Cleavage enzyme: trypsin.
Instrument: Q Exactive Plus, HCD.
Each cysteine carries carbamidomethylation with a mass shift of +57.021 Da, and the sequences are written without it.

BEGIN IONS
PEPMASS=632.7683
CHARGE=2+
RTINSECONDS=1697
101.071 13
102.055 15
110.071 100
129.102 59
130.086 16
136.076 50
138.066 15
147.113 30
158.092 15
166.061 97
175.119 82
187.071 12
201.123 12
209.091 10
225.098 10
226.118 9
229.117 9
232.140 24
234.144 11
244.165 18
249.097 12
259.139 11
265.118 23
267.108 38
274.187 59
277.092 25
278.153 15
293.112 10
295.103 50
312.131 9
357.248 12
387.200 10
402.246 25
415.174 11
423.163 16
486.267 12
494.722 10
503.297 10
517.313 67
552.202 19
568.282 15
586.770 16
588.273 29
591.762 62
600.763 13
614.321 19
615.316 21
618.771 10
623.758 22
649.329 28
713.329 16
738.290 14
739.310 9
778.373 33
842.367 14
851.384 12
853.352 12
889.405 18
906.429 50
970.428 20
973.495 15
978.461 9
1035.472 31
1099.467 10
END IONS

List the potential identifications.
- (+27.99)-HEQEYM(+15.99)EVR	90%

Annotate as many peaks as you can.
y1	175.119
y2	274.187
y5	713.329
y6	842.367
y7	970.428
y8	1099.467
b1	166.061
b2	295.103
b3	423.163
b4	552.202
y1-17	158.092
y4-64	486.267
y5-64	649.329
y6-64	778.373
y7-64	906.429
y8-64	1035.472
b2-18	277.092
a1	138.066
a2	267.108
parent-64^2	600.763
parent-18^2	623.758
int(EV-28)	201.123
int(EV)	229.117
int(EY-28)	265.118
int(EY)	293.112
immonium Q	101.071
immonium E	102.055
immonium H	110.071
immonium Y	136.076

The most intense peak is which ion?
m/z: 110.071 | Ion: immonium H | Description: the immonium ion of histidine